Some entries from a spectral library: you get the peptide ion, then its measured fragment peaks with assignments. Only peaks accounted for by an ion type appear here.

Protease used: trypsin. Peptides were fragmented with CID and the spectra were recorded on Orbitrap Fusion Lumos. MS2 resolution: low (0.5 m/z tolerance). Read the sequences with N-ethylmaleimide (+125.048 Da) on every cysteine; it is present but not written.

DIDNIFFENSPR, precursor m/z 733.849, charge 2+
272.2 8 y2
359.2 7 y3
458.2 8 b4
473.1 10 y4
543.0 8 a5
554.1 18 b5-NH3
571.0 50 b5
572.1 2 b5 isotope
602.2 24 y5
603.4 2 y5 isotope
619.6 8 y10++
718.2 19 b6
724.9 31 precursor-H2O++
749.2 38 y6
865.3 10 b7
879.3 11 y7-NH3
896.2 100 y7
1009.4 9 y8
1091.3 4 b9-NH3
1108.4 7 b9
1123.5 5 y9
1195.5 15 b10
1221.5 2 y10-NH3
1238.4 5 y10
P(correct): 99%

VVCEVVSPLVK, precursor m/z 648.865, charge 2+
199.1 3 b2
409.2 2 b3-H2O
427.2 10 b3
456.1 33 y4
457.0 9 y4 isotope
528.0 3 a4
543.2 57 y5
549.5 100 y9++
556.1 32 b4
599.2 6 y10++
637.0 4 b5-H2O
642.2 24 y6
655.0 18 b5
724.2 2 y7-NH3
726.2 3 a6
741.2 29 y7
754.1 39 b6
813.2 2 a7
823.2 9 b7-H2O
841.2 17 b7
870.4 18 y8
871.4 2 y8 isotope
1051.4 5 b9
1098.5 51 y9
1150.5 18 b10
P(correct): 99%

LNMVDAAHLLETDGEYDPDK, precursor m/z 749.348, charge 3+
359.1 22 y3 or b3
697.9 13 y12++
712.2 33 b13++
766.2 18 y6
805.2 14 y7-H2O or b15++
823.1 32 y7
837.2 10 y15++
895.2 32 y16++
944.2 72 y17++ or b17++
1010.1 100 y18++
P(correct): 99%

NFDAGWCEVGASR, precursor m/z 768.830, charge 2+
234.1 9 a2
262.1 27 y2 or b2
333.0 8 y3
359.1 7 b3-H2O
377.1 18 b3
390.1 45 y4
448.0 17 b4
489.1 15 y5
505.0 11 b5
618.1 19 y6
619.0 7 y6 isotope
629.2 7 y11-H2O++
674.1 14 b6-NH3
691.1 33 b6
759.6 25 precursor-H2O++
846.1 95 y7
902.1 7 b7-NH3
919.1 11 b7
1030.3 8 b8-H2O
1032.2 52 y8
1048.3 17 b8
1089.3 100 y9
1129.3 9 b9-H2O
1130.3 10 b9-NH3
1147.3 43 b9
1160.4 51 y10
1186.4 10 b10-H2O
1187.5 14 b10-NH3
1275.6 97 y11
P(correct): 99%

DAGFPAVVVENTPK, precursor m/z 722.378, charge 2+
244.1 9 y2
345.2 3 y3
363.1 15 a4
391.0 19 b4
527.1 20 y10++
559.0 3 b6
588.0 8 y5
658.1 9 b7
687.3 9 y6
688.1 3 y6 isotope
713.1 11 precursor-H2O++
757.1 6 b8
786.2 12 y7
839.3 8 b9-NH3
856.3 3 b9
885.4 4 y8
956.3 4 y9
1053.4 100 y10
1240.4 3 y12-NH3
1297.6 6 b13
P(correct): 99%

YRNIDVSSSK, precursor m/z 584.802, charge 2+
408.0 12 y4
507.1 100 y5
547.3 11 b4
575.7 90 precursor-H2O++
662.2 83 b5
761.2 28 b6
848.2 13 b7
849.3 9 y8
917.2 7 b8-H2O
935.3 9 b8
1022.3 15 b9
P(correct): 99%